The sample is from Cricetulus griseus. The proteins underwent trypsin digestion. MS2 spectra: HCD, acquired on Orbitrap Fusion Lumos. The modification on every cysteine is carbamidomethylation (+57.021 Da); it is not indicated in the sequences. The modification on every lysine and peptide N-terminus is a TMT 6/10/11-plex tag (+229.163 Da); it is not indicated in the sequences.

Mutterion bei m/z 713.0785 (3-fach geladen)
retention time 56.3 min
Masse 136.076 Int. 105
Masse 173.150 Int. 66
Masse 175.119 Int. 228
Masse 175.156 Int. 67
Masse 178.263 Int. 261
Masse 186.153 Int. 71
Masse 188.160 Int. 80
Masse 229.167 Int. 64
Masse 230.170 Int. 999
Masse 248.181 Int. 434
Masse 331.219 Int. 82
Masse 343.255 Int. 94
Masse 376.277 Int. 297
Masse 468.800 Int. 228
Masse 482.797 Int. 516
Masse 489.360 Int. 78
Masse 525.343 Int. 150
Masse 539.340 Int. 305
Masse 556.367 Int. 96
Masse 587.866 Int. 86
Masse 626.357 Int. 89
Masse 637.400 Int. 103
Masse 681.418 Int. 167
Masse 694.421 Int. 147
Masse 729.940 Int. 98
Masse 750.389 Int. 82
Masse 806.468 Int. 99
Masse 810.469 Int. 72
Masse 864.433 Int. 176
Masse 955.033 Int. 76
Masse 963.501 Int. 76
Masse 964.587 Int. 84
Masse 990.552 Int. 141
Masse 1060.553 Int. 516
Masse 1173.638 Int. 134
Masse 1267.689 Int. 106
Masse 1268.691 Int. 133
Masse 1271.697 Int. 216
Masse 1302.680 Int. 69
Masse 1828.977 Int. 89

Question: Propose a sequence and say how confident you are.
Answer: TFKELPVNAQNYVR, probability 99%

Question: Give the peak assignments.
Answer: {"175.119": "y1", "750.389": "y6", "864.433": "y7", "963.501": "y8", "1060.553": "y9", "1173.638": "y10", "1302.680": "y11", "331.219": "b1", "964.587": "b4", "482.797": "b4^2+", "539.340": "b5^2+", "587.866": "b6^2+", "637.400": "b7^2+", "694.421": "b8^2+", "729.940": "b9^2+", "136.076": "Y immonium", "230.170": "cleaved tag"}

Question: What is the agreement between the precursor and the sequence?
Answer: theoretical_mz=713.0772; error=+1.8 ppm.

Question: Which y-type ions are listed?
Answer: y1, y6, y7, y8, y9, y10 and y11.